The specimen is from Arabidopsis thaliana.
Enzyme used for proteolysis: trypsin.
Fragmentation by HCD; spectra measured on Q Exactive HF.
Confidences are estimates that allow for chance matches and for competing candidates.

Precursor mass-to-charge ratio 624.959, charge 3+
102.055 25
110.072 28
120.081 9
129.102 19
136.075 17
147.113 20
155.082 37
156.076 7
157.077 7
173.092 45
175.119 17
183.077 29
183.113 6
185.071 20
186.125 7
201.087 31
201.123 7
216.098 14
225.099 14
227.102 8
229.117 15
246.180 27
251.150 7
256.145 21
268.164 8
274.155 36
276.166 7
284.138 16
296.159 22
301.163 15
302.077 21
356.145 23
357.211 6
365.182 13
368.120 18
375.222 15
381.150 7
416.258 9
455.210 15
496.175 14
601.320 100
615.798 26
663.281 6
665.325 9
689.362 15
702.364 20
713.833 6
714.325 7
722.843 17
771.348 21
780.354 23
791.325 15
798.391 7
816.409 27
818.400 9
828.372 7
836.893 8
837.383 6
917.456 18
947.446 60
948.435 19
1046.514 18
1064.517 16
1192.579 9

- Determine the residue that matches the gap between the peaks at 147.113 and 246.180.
  The residue mass of valine (V) is 99.068, which matches the gap of 99.067.

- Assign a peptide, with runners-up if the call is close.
  EALDN[+0.9840]HQFTNTPEEVK
Match confidence: 0.98
Alternative assignments: n/a

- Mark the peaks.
  601.32	y5
173.09	a2
201.09	b2
183.08	b2-H2O
110.07	imm. H
816.41	y7
246.18	y2
102.06	a1
356.15	internal PEE
780.35	y13++
296.16	b3-H2O
771.35	y13-H2O++
147.11	y1
702.36	y6
129.10	y1-H2O
917.46	y8
1046.51	y9-H2O
368.12	internal DN[+0.9840]H
722.84	y12++
1064.52	y9
301.16	y5++
791.33	b7-H2O
229.12	internal LD
375.22	y3
455.21	internal PEEV
496.18	internal DN[+0.9840]HQ
216.10	internal TN
1192.58	y10
120.08	imm. F
665.33	y11++
227.10	internal PE
836.89	y14++
828.37	y14-NH3++
201.12	internal LD-CO
381.15	internal N[+0.9840]HQ
798.39	y7-H2O
714.33	y12-NH3++
357.21	y3-H2O
713.83	y12-H2O++
663.28	b6-H2O

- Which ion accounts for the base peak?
  m/z 601.320 corresponds to y5, i.e. the last 5 residues (PEEVK), charge 1+.